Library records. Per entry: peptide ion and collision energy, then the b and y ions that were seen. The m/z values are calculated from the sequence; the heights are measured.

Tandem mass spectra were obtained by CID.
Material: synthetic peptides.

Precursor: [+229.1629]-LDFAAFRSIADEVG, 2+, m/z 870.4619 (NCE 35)
1565.816 [1] = b12
1397.670 [5] = y13
1282.643 [18] = y12
1135.574 [3] = y11
1064.537 [4] = y10
1050.593 [1] = b7
993.500 [3] = y9
894.492 [3] = b6
846.432 [3] = y8
832.946 [24] = b13++
783.412 [43] = b12++
747.424 [7] = b5
718.890 [100] = b11++
690.330 [1] = y7
676.387 [6] = b4
661.377 [6] = b10++
625.858 [2] = b9++
605.350 [3] = b3
569.316 [3] = b8++
525.800 [5] = b7++
458.281 [20] = b2
343.254 [3] = b1

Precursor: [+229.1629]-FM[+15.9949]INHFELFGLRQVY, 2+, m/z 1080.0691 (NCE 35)
1522.780 [67] = y12
1408.737 [67] = y11
1271.678 [67] = y10
1164.571 [33] = b7
1124.610 [33] = y9
995.567 [100] = y8
989.532 [100] = b14++
939.998 [33] = b13++
882.483 [67] = y7
875.969 [33] = b12++
735.415 [67] = y6

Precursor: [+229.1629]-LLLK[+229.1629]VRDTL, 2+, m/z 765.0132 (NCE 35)
1186.772 [12] = y8
1073.688 [10] = y7
1025.749 [3] = b5
960.604 [8] = y6
926.680 [5] = b4
699.466 [20] = b8++
648.942 [100] = b7++
603.346 [5] = y5
593.890 [3] = y8++
591.429 [16] = b6++
569.422 [6] = b3
537.348 [1] = y7++
513.378 [3] = b5++
504.278 [3] = y4
480.806 [1] = y6++
463.844 [2] = b4++
456.338 [8] = b2
343.254 [9] = b1

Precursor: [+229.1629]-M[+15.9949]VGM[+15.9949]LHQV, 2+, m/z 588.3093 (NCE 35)
930.474 [16] = b6
793.415 [14] = b5
680.331 [5] = b4
533.295 [2] = b3
529.770 [100] = b7++
465.741 [42] = b6++
383.204 [7] = y3
246.145 [5] = y2

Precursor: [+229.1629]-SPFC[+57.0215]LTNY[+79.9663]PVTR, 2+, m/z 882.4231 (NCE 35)
1589.727 [11] = b11
1488.680 [3] = b10
1447.644 [30] = y11
1389.611 [46] = b9
1350.591 [8] = y10
1292.558 [12] = b8
1203.523 [5] = y9
1049.529 [11] = b7
1043.492 [6] = y8
935.486 [10] = b6
930.408 [18] = y7
834.438 [100] = b5
829.360 [24] = y6
724.326 [10] = y11++
721.354 [9] = b4
715.317 [13] = y5
675.799 [6] = y10++
602.265 [4] = y9++
561.323 [9] = b3
472.288 [16] = y4
414.255 [2] = b2
375.235 [7] = y3
317.202 [24] = b1
276.167 [3] = y2

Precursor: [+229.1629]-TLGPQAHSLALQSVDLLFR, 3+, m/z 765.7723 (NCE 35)
1361.779 [13] = y12
1318.768 [1] = b11
1274.747 [12] = y11
1205.684 [1] = b10
1161.663 [25] = y10
1134.647 [2] = b9
1090.625 [31] = y9
1061.099 [5] = b18++
987.565 [16] = b17++
983.049 [2] = y18++
977.541 [33] = y8
934.531 [7] = b7
931.023 [12] = b16++
926.507 [2] = y17++
874.481 [28] = b15++
849.483 [34] = y7
816.967 [2] = b14++
797.472 [31] = b6
785.441 [2] = y14++
749.922 [9] = y13++
726.435 [16] = b5
723.917 [39] = b12++
681.393 [2] = y12++
663.382 [13] = y5
659.888 [42] = b11++
637.877 [1] = y11++
603.346 [100] = b10++
581.335 [1] = y10++
567.827 [29] = b9++
548.355 [28] = y4
545.816 [3] = y9++
511.285 [32] = b8++
501.323 [9] = b3
489.274 [3] = y8++
467.769 [23] = b7++
444.302 [4] = b2
435.271 [4] = y3
331.218 [3] = b1
322.187 [3] = y2

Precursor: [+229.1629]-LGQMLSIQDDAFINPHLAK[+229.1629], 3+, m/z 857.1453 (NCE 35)
1775.920 [15] = b14
1661.877 [11] = b13
1597.854 [1] = y12
1548.793 [11] = b12
1469.795 [1] = y11
1401.724 [15] = b11
1354.768 [2] = y10
1330.687 [21] = b10
1239.741 [3] = y9
1215.661 [13] = b9
1168.704 [6] = y8
1114.091 [6] = y18++
1100.634 [10] = b8
1097.580 [16] = b18++
1062.062 [30] = b17++
1021.636 [19] = y7
1005.519 [23] = b16++
972.575 [33] = b7
956.031 [7] = y15++
908.552 [45] = y6
899.488 [4] = y14++
859.491 [7] = b6
799.430 [2] = y12++
794.509 [100] = y5
772.459 [57] = b5
735.401 [2] = y11++
697.456 [32] = y4
677.888 [12] = y10++
659.375 [17] = b4
620.374 [27] = y9++
584.856 [5] = y8++
560.397 [53] = y3
528.334 [11] = b3
511.321 [9] = y7++
454.779 [3] = y6++
447.313 [53] = y2
400.276 [2] = b2
397.758 [27] = y5++
376.276 [24] = y1
349.232 [16] = y4++
343.254 [4] = b1

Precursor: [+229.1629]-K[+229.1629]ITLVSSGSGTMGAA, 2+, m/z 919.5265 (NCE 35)
1489.899 [4] = b11
1388.851 [2] = b10
1331.830 [8] = b9
1244.798 [4] = b8
1187.776 [6] = b7
1100.744 [9] = b6
1013.712 [27] = b5
875.003 [100] = b14++
839.484 [84] = b13++
825.341 [60] = y10
810.973 [26] = b12++
801.560 [24] = b3
745.453 [55] = b11++
738.309 [5] = y9
700.512 [7] = b2
694.929 [11] = b10++
666.419 [17] = b9++
651.277 [2] = y8
622.903 [3] = b8++
594.255 [4] = y7
587.428 [10] = b1
507.223 [6] = y6
349.154 [1] = y4

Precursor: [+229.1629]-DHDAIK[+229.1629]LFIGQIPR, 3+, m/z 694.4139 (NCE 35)
954.061 [11] = b13++
943.572 [8] = y8
905.535 [16] = b12++
869.022 [41] = y13++
848.993 [20] = b11++
830.488 [7] = y7
800.493 [9] = y12++
784.964 [4] = b10++
781.404 [5] = b5
756.453 [13] = b9++
742.979 [100] = y11++
707.461 [5] = y10++
699.911 [7] = b8++
683.420 [7] = y6
668.320 [4] = b4
650.919 [14] = y9++
626.377 [18] = b7++
597.283 [47] = b3
570.336 [18] = y5
569.835 [12] = b6++
513.314 [2] = y4
482.256 [4] = b2
385.256 [1] = y3
345.197 [12] = b1
272.172 [4] = y2

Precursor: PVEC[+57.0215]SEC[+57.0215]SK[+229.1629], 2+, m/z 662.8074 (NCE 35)
1227.555 [2] = y8
1128.486 [38] = y7
999.444 [48] = y6
949.339 [14] = b8
862.307 [16] = b7
839.413 [43] = y5
752.381 [30] = y4
702.276 [23] = b6
623.338 [100] = y3
614.281 [34] = y8++
573.234 [18] = b5
564.747 [34] = y7++
500.225 [15] = y6++
486.202 [27] = b4
463.308 [57] = y2
420.210 [16] = y5++
376.276 [65] = y1
326.171 [12] = b3
197.128 [3] = b2

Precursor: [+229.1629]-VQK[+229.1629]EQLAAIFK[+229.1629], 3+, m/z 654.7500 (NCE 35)
1439.899 [2] = b9
1326.815 [2] = b8
1255.777 [1] = b7
1184.740 [2] = b6
1148.688 [3] = y8
1071.656 [2] = b5
1019.645 [7] = y7
943.598 [2] = b4
891.586 [15] = y6
817.506 [31] = y10++
814.555 [1] = b3
793.987 [16] = b10++
778.502 [46] = y5
753.476 [6] = y9++
720.453 [69] = b9++
707.465 [52] = y4
663.911 [100] = b8++
636.428 [39] = y3
628.392 [95] = b7++
592.874 [74] = b6++
536.332 [100] = b5++
523.344 [78] = y2
472.302 [34] = b4++
457.297 [5] = b2
407.781 [8] = b3++
376.276 [20] = y1
329.239 [9] = b1